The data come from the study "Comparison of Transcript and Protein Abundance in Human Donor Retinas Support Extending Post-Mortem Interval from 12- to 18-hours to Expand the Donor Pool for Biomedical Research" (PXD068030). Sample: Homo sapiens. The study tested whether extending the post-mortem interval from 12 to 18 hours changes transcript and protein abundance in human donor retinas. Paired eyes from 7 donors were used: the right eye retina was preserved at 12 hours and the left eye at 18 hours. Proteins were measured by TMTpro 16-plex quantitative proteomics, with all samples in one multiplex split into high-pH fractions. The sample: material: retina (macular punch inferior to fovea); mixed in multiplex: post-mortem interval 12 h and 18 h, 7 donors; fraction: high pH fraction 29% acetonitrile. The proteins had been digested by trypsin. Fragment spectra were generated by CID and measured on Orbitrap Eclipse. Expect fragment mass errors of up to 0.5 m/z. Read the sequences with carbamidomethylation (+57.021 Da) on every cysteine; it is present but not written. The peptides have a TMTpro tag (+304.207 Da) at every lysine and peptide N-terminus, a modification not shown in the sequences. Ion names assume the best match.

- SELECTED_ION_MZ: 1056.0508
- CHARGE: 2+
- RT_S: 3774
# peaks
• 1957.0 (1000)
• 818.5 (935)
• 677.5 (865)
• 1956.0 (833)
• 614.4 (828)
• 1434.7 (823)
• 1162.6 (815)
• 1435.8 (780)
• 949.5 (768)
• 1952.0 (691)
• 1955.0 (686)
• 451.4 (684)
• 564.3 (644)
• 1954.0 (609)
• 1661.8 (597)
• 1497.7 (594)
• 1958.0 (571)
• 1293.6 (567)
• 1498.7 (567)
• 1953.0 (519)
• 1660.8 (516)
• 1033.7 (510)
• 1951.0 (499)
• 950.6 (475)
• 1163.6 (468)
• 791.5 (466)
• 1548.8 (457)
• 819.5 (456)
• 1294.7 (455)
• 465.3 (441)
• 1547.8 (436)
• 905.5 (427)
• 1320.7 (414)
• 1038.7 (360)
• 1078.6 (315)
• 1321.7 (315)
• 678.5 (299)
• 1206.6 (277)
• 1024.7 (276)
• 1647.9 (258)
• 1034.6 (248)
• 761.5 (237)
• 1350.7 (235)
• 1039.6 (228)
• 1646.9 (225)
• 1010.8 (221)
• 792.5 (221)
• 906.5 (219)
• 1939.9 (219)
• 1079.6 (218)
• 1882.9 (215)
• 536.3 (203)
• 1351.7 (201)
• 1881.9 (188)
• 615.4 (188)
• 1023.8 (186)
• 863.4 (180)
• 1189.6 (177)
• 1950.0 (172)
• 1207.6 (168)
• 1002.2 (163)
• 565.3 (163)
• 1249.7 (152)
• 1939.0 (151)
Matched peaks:
451.4  y1
614.4  y2
761.5  y3
818.5  y4
949.5  y5
1078.6  y6
1206.6  y7
1320.7  y8
1434.7  y9
1547.8  y10
1646.9  y11
465.3  b1
564.3  b2
677.5  b3
791.5  b4
905.5  b5
1033.7  b6
1162.6  b7
1293.6  b8
1350.7  b9
1497.7  b10
1660.8  b11
1189.6  y7-NH3
536.3  a2
565.3  b2 M+1
615.4  y2 M+1
678.5  b3 M+1
792.5  b4 M+1
819.5  y4 M+1
906.5  b5 M+1
950.6  y5 M+1
1034.6  b6 M+1
1079.6  y6 M+1
1163.6  b7 M+1
1207.6  y7 M+1
1294.7  b8 M+1
1321.7  y8 M+1
1351.7  b9 M+1
1435.8  y9 M+1
1498.7  b10 M+1
1548.8  y10 M+1
1647.9  y11 M+1
1661.8  b11 M+1
Likeliest peptide: CVINNQEMGFYK [confident]
Elemental formula: C81[13C]14H149N19[15N]4O26S2 | Calculated monoisotopic mass: 2110.0837 Da | Intensity explained: 70% | Bond coverage: 11 of 11 | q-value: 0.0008 | From protein: Spectrin beta chain, non-erythrocytic 1 (SPTBN1, Q01082) | Protein positions: 2227-2238 | Protein's organism: Homo sapiens | Order taken from the database: none